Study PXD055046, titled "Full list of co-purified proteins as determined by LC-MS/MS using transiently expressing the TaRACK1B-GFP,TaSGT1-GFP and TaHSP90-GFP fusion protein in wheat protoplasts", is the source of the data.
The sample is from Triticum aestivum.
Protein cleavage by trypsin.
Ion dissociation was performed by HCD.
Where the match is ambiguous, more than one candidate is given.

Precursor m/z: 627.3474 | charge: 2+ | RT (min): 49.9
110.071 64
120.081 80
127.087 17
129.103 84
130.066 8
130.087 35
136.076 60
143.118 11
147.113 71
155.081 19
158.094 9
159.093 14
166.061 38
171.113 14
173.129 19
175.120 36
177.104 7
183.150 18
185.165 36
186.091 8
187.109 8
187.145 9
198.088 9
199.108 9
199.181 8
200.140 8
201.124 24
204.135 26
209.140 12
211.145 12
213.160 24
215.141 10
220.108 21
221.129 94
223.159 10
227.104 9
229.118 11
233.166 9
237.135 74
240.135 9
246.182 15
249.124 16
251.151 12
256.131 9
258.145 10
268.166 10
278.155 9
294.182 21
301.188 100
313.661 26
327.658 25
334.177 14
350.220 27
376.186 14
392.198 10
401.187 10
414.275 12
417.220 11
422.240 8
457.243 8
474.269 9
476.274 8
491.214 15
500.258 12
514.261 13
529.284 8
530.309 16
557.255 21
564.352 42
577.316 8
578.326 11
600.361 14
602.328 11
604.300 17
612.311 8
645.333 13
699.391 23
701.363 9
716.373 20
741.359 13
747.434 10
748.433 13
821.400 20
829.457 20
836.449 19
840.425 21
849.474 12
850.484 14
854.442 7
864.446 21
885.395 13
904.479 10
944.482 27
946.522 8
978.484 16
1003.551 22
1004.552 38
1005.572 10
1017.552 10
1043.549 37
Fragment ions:
y1 +K	147.113
y2 +G	204.135
y3 +P	301.188
y4 +I	414.275
y8	904.479
b2 +VH	237.135
b3 +L	350.220
b5 +FD	612.311
b7 +ID	840.425
y1-H2O	129.103
y1-NH3	130.087
y2-NH3	187.109
a2	209.140
int(IPG)	268.166
int(LFD)	376.186
int(FDID)	491.214
imm. H	110.071
imm. F	120.081
Sequences that fit:
- VHLFDIDIPGK: 99%
Theoretical neutral mass: 1252.6816 Da
Explained intensity: 33%
Bonds covered: 7 of 10
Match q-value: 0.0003
Order taken from the database: V1-H2, F4-D5, I6-D7